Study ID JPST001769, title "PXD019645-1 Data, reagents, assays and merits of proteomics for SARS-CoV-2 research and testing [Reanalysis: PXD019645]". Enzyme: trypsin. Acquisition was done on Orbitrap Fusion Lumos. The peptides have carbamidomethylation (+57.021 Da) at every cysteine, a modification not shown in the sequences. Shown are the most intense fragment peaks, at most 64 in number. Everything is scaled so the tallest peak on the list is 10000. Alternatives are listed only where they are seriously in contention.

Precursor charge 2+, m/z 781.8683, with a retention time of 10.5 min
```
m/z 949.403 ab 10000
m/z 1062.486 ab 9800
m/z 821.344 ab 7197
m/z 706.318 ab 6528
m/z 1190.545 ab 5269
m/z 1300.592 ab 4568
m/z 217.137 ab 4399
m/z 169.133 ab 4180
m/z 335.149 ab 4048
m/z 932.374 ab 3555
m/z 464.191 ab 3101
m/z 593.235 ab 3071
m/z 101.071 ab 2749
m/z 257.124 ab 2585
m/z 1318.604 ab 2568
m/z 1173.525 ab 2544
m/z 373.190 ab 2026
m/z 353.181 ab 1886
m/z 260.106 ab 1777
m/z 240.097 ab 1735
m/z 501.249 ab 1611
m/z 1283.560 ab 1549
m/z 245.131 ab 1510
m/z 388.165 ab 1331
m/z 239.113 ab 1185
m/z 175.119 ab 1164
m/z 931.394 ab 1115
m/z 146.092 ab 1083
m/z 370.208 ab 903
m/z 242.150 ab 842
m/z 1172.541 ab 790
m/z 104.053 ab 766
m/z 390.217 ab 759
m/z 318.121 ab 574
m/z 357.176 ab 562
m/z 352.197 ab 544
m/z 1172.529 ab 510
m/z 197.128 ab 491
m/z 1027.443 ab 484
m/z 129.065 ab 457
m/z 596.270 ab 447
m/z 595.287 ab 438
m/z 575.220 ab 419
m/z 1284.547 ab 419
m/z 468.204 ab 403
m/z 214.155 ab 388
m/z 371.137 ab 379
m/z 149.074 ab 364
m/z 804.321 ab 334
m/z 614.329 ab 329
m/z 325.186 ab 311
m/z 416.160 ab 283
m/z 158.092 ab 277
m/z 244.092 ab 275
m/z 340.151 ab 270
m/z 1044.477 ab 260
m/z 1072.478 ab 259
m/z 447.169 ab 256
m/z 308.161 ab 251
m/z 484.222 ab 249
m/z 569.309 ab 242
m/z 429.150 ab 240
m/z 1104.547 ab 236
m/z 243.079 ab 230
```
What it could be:
1. LMQQLQDLEECR (99%)
Error: -0.5 ppm | Intensity explained: 82% | Bonds covered: 10 of 11 | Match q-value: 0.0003 | Neutral mass: 1561.722 Da | Order not shown by the fragments: L1-M2
Ion assignments: imm Q (101.071), imm M (104.053), y1-NH3 (158.092), y1 (175.119), int(QL-CO) (214.155), a2 (217.137), int(QL) (242.150), int(QD) (244.092), b2 (245.131), int(QQ) (257.124), int(MQ) (260.106), y2-NH3 (318.121), y2 (335.149), int(LQD) (357.176), int(QQL) (370.208), b3 (373.190), int(MQQ) (388.165), y3-NH3 (447.169), y3 (464.191), b4-NH3 (484.222), b4 (501.249), y4-H2O (575.220), y4 (593.235), b5 (614.329), y5 (706.318), y6-NH3 (804.321), y6 (821.344), y7-H2O (931.394), y7-NH3 (932.374), y7 (949.403), y8-H2O (1044.477), y8 (1062.486), y9-H2O (1172.541), y9-NH3 (1173.525), y9 (1190.545), y10-H2O (1300.592), y10 (1318.604)